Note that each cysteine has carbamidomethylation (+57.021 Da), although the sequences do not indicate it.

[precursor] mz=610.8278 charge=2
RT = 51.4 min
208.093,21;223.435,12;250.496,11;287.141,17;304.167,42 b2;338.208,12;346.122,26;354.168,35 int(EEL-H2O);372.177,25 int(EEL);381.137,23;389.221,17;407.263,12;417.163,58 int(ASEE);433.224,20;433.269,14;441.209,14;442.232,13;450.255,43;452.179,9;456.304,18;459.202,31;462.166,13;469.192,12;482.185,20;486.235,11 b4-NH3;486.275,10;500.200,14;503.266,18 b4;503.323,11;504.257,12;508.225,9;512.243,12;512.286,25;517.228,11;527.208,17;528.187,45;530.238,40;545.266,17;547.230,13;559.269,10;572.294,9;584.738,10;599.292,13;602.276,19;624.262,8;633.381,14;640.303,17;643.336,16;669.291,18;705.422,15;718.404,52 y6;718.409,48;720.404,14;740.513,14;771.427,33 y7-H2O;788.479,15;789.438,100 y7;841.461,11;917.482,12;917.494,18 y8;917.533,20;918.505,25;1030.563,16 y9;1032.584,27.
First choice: [+43.0058]-FLQASEELLK 30%

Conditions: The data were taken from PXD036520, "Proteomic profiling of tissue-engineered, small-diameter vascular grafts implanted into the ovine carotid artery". Sample from Ovis aries. Protein digestion was performed with trypsin. The experiment used timsTOF Pro as its mass spectrometer.